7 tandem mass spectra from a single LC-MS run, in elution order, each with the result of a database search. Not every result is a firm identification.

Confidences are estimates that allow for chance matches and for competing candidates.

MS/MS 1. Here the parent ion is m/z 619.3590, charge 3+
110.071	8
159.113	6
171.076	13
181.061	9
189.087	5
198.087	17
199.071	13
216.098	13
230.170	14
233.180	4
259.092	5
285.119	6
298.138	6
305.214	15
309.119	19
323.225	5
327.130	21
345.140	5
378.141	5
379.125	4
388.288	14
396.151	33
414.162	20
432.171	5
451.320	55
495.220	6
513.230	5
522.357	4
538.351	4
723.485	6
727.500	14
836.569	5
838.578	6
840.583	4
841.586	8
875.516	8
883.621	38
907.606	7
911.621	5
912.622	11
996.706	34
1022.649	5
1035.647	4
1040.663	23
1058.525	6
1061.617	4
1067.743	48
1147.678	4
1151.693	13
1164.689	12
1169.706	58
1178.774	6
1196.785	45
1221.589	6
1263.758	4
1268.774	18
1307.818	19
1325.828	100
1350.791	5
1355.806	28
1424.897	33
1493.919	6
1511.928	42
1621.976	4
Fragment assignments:
y1 +K(tmtpro): 451.320
y2 +K(tmtpro): 883.621
y3 +L: 996.706
y4 +A: 1067.743
y5 +E: 1196.785
y6 +E: 1325.828
y7 +V: 1424.897
y8 +S: 1511.928
b3 +ESQ: 345.140
b4 +S: 432.171
y5-H2O: 1178.774
y6-H2O: 1307.818
y8-H2O: 1493.919
y9-H2O: 1621.976
b2-H2O: 199.071
b3-H2O: 327.130
b4-H2O: 414.162
b5-H2O: 513.230
a2: 189.087
internal-SQ-H2O: 198.087
internal-SQ: 216.098
internal-EE: 259.092
whole tag: 305.214
First choice: ESQSVEEALK(tmtpro)K(tmtpro) (firm, 99%)
Calculated mass: 1855.0548 Da; Mass error: +0.2 ppm; Explained intensity: 57%; Organism: Rattus norvegicus

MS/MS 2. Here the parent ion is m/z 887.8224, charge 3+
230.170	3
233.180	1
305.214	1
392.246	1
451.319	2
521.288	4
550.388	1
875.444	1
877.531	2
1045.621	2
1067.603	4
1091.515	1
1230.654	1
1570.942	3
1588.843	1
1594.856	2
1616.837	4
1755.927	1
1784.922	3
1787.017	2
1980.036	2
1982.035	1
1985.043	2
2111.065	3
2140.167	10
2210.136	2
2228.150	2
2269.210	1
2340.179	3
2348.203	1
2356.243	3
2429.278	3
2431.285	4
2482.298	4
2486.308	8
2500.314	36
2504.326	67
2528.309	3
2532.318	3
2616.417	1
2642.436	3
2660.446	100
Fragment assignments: none made
First choice: no confident match

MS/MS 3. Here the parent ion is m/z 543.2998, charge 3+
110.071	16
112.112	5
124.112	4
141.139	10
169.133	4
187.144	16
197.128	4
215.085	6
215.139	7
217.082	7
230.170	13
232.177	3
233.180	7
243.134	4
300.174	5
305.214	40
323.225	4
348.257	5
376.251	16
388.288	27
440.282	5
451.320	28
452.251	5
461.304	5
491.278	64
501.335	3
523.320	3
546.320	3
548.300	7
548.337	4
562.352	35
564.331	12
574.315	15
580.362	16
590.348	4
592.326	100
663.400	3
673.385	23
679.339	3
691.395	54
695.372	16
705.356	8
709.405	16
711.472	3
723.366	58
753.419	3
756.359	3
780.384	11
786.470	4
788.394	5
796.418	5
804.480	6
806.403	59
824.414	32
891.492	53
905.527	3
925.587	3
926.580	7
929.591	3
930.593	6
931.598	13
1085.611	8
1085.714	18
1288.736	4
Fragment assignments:
y1 +K(tmtpro): 451.320
y2 +E: 580.362
y3 +E(-h2o): 691.395
y4 +L: 804.480
y5 +T: 905.527
b1 +(tmtpro)-A: 376.251
b2 +D: 491.278
b3 +T: 592.326
b4 +M: 723.366
b5 +T: 824.414
y2-H2O: 562.352
y3-H2O: 673.385
y4-H2O: 786.470
b3-H2O: 574.315
b4-H2O: 705.356
b5-H2O: 806.403
a1: 348.257
a3: 564.331
a4: 695.372
a5: 796.418
internal-TL-CO: 187.144
internal-TL-H2O: 197.128
internal-TL: 215.139
internal-DT: 217.082
whole tag: 305.214
First choice: (tmtpro)-ADTMTLE(-h2o)EK(tmtpro) (fair, 70%) or (tmtpro)-ADTMTLEE(-h2o)K(tmtpro) (speculative, 20%)
The doubt is over which residue is modified.

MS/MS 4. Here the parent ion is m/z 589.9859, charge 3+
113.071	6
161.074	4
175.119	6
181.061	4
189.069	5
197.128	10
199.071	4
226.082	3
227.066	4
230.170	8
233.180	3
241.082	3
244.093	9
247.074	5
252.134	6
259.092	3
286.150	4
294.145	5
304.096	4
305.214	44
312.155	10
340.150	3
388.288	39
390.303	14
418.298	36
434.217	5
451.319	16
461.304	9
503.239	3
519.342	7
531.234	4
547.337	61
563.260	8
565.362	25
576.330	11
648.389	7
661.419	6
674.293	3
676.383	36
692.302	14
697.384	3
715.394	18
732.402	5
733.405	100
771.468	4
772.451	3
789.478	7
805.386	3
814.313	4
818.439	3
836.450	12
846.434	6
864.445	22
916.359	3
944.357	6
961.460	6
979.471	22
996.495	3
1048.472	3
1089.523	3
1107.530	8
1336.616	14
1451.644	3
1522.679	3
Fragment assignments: none made
First choice: no peptide assigned

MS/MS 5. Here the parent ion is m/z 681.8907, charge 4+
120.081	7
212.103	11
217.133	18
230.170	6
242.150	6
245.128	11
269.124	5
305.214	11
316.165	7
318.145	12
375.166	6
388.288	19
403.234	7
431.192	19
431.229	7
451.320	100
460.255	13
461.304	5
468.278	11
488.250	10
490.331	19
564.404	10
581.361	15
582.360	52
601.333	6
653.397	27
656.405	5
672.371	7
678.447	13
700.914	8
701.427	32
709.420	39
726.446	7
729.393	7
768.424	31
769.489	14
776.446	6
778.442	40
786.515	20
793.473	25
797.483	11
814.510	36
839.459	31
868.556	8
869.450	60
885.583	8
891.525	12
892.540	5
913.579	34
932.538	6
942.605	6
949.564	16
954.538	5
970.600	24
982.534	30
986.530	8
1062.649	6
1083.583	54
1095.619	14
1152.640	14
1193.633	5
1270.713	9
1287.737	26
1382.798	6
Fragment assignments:
y1 +K(tmtpro): 451.320
y2 +M: 582.360
y3 +A: 653.397
y4 +D: 768.424
y5 +A: 839.459
y6 +F: 986.530
y7 +P: 1083.583
b2 +K(tmtpro)G: 490.331
b4 +PN: 701.427
b5 +I: 814.510
b6 +V: 913.579
b7 +G: 970.600
b10 +PYG: 1287.737
b11++ +I: 700.914
y8-H2O: 1193.633
b5-NH3: 797.483
b10-NH3: 1270.713
b11-H2O: 1382.798
a5: 786.515
a6: 885.583
a7: 942.605
internal-PN: 212.103
internal-PF-CO: 217.133
internal-LQ: 242.150
internal-PF: 245.128
internal-GPN: 269.124
internal-PFA: 316.165
internal-GPY: 318.145
internal-GPYG: 375.166
internal-PFAD: 431.192
internal-PYGI: 431.229
internal-PYGILQ: 672.371
imm F: 120.081
whole tag: 305.214
First choice: K(tmtpro)GPNIVGPYGILQPFADAMK(tmtpro) (good, 95%)
Calculated mass: 2723.5330 Da; Mass error: +0.3 ppm; Explained intensity: 61%

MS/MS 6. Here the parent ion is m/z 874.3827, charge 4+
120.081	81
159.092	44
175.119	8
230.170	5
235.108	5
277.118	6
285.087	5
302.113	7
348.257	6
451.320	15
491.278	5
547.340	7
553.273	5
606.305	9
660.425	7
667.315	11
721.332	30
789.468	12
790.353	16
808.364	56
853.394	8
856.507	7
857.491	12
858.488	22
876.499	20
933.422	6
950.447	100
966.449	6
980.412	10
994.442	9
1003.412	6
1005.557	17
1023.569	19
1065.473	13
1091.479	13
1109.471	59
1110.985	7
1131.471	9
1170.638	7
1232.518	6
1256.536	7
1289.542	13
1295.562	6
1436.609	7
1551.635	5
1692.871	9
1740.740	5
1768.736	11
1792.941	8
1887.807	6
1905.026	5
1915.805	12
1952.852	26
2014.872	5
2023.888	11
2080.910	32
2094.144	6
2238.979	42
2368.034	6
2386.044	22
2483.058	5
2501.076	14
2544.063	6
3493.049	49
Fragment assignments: none made
First choice: none found

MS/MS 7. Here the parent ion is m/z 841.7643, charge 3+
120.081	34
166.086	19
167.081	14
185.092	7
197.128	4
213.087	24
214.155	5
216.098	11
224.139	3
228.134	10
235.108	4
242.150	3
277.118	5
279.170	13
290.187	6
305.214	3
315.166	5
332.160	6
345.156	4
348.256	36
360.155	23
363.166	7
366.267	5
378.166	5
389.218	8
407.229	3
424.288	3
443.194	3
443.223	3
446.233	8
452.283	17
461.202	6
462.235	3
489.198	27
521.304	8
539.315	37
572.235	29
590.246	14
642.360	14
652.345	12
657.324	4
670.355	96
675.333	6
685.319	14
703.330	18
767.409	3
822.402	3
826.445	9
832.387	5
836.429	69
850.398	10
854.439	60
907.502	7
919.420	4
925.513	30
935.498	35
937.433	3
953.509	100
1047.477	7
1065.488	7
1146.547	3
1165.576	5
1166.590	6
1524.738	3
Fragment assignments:
y1 +F: 166.086
y2 +L: 279.170
y3 +Q: 407.229
b1 +(tmtpro)-F: 452.283
b2 +S: 539.315
b3 +M: 670.355
b4 +P: 767.409
b5 +S: 854.439
b6 +V: 953.509
y3-H2O: 389.218
b2-H2O: 521.304
b3-H2O: 652.345
b5-H2O: 836.429
b6-H2O: 935.498
b11-H2O: 1524.738
a1: 424.288
a3: 642.360
a5: 826.445
a6: 925.513
internal-PS-H2O: 167.081
internal-PS: 185.092
internal-VP: 197.128
internal-PD: 213.087
internal-QL-CO: 214.155
internal-SQ: 216.098
internal-QV: 228.134
internal-FS: 235.108
internal-QL: 242.150
internal-FE: 277.118
internal-SQV: 315.166
internal-FSQ-H2O: 345.156
internal-PDF: 360.155
internal-FSQ: 363.166
internal-FET: 378.166
internal-SQVQ: 443.223
internal-FSQV: 462.235
internal-PDFE: 489.198
internal-PDFET: 590.246
internal-PDFETL: 703.330
imm F: 120.081
whole tag: 305.214
First choice: (tmtpro)-FSMPSVPDFETLFSQVQLF (firm, 99%)
Calculated mass: 2522.2728 Da; Mass error: -0.7 ppm; Explained intensity: 81%; Organism: Rattus norvegicus

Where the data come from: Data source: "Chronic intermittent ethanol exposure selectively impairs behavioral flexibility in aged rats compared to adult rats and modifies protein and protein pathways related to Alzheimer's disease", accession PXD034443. The sample was prepared from Rattus norvegicus. Hippocampus homogenized in 8 M urea/HEPES by sonication, reduced with TCEP, alkylated with iodoacetamide, trypsin digested; TMTpro labelled, fractionated, phosphopeptides enriched for phospho runs; analysed on Q Exactive HF. The sample: material: hippocampus; time: young adult (8 weeks old at start); tmt mix: ethanol gavage and water gavage rats; fraction: 18. Protein cleavage by trypsin. MS instrument: Q Exactive HF.